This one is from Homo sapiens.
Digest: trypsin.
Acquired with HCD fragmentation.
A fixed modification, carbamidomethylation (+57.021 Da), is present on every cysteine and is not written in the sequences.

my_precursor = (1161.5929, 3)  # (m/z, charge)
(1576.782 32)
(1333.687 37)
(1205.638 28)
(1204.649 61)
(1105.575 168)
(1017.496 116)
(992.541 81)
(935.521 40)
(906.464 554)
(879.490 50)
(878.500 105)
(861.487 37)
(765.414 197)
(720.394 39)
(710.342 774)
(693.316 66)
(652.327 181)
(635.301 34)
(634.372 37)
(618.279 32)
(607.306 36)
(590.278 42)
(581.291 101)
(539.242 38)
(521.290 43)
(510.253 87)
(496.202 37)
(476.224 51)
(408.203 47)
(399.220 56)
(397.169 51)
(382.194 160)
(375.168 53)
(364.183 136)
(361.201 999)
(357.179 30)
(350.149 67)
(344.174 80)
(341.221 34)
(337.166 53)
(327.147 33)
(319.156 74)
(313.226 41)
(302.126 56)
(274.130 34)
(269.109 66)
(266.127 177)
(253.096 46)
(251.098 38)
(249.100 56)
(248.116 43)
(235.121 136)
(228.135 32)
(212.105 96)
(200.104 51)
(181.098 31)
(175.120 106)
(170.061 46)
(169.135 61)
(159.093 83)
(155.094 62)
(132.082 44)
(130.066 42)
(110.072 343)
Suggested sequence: LMHQAALLGGLIQDAPNYGWEVAQPVPHDWR - 99%
Precursor mass error: +6.2 ppm
Intensity explained: 80%
Bonds covered: 15 of 30
Species: Homo sapiens
Measured neutral mass: 3481.757 Da
Residues the ladder does not order: L1-H3, L11-Y18, G19-W20, E21-Q24, P25-V26, P27-H28
Annotation:
  175.120 y1
  361.201 y2
  476.224 y3
  710.342 y5
  906.464 y7
  1333.687 y11
  1576.782 y13
  382.194 b3
  510.253 b4
  581.291 b5
  652.327 b6
  765.414 b7
  878.500 b8
  935.521 b9
  992.541 b10
  344.174 y2-NH3
  693.316 y5-NH3
  1017.496 y8-NH3
  364.183 b3-H2O
  635.301 b6-NH3
  200.104 internal-QA
  212.105 internal-PN
  228.135 internal-LGG
  235.121 internal-PH
  253.096 internal-HD
  266.127 internal-HQ
  269.109 internal-MH
  337.166 internal-HQA
  341.221 internal-LLGG
  350.149 internal-PHD
  357.179 internal-IQD
  375.168 internal-PNY
  397.169 internal-MHQ
  408.203 internal-HQAA
  110.072 immonium H
  159.093 immonium W